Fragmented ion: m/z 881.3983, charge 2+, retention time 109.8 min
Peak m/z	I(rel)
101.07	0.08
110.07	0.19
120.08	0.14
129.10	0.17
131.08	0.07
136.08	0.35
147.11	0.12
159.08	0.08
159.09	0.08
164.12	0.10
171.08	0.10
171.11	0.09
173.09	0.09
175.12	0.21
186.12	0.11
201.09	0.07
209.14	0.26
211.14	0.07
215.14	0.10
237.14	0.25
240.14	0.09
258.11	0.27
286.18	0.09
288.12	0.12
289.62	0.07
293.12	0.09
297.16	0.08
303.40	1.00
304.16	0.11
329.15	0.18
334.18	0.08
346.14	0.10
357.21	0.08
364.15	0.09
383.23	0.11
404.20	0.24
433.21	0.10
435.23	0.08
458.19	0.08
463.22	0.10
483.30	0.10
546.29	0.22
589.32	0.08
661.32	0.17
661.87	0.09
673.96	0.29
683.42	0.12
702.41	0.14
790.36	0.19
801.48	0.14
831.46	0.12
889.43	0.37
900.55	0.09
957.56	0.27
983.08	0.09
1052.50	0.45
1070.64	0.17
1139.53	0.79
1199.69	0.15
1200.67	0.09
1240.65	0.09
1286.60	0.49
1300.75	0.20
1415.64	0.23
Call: STSAEFSYVEDIEER
Match confidence: 0.99
Alternative assignments: none
Mods: none | Formula: C75H112N18O31 | Theoretical neutral mass: 1760.7741 Da | Precursor error: +4.5 ppm | Protein match: Probable 2-oxoadipate dehydrogenase complex component E1 homolog (Oadh, Q9VA02) | Position in protein: 131-145 | Protein's organism: Drosophila melanogaster
Explained peaks: {"1139.53": "y9", "1286.60": "y10", "1052.50": "y8", "889.43": "y7", "136.08": "Imm-Y", "258.11": "b3-H2O", "1415.64": "y11", "546.29": "y4", "175.12": "y1", "790.36": "y6", "329.15": "b4-H2O", "661.32": "y5", "120.08": "Imm-F", "288.12": "internal SAE", "304.16": "y2", "433.21": "y3", "346.14": "internal EFS-H2O", "171.08": "b2-H2O", "364.15": "internal EFS", "173.09": "internal AE-CO", "458.19": "b5-H2O", "159.08": "internal SA", "131.08": "internal SA-CO", "201.09": "internal AE"}

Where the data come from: Biological source: Drosophila melanogaster. The digesting enzyme was trypsin. Which fragmentation method? HCD.